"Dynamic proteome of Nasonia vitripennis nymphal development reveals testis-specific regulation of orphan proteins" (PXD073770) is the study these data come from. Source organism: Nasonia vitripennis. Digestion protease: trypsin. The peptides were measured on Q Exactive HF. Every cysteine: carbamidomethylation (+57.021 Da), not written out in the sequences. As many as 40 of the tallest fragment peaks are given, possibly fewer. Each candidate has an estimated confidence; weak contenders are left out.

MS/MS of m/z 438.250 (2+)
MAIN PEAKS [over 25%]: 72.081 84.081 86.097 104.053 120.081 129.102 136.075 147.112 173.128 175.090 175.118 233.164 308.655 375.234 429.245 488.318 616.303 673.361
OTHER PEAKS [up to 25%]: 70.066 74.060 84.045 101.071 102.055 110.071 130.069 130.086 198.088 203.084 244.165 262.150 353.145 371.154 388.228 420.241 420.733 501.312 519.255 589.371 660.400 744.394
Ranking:
#1 QSATILSR (confidence 99%)
Elemental formula: C36H66N12O13; Monoisotopic mass: 874.4872 Da; Explained intensity: 34%; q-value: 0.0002; Neutral mass: 874.485 Da; Residues whose order the peaks leave open: Q1-S2
Interpreted peaks:
* 175.118 = y1 +R
* 262.150 = y2 +S
* 375.234 = y3 +L
* 488.318 = y4 +I
* 589.371 = y5 +T
* 660.400 = y6 +A
* 198.088 = b2-18
* 371.154 = b4-17
* 101.071 = a1
* 429.245 = p-18(2+)
* 74.060 = imm(T)
* 84.045 = imm(Q-17)
* 86.097 = imm(L/I)
Probably mixed in: MAGDIVNR, 2+, precursor 438.22. Ions: b2 203.084, y3 388.228, y4 501.312, y6 673.361, y7 744.394